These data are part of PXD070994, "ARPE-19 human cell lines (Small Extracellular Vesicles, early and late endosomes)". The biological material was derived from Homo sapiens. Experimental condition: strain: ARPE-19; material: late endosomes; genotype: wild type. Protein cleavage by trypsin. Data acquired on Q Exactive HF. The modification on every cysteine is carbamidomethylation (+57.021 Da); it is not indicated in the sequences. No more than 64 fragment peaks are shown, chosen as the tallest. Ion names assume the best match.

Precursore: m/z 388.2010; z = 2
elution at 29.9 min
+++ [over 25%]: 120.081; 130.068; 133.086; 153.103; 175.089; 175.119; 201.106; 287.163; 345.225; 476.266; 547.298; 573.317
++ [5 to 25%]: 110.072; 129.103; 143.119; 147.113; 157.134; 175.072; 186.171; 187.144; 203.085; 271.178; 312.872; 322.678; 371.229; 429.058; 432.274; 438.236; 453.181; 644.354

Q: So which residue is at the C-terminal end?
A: That is arginine (R).

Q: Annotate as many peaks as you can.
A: 175.089 -> a2; 175.119 -> y1; 203.085 -> b2; 271.178 -> y2-17; 287.163 -> y5^2; 322.678 -> y6^2; 345.225 -> y3; 476.266 -> y4; 573.317 -> y5; 644.354 -> y6

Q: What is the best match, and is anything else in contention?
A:
* MAPMGIR, 0.99

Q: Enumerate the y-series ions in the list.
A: y1, y3, y4, y5 and y6.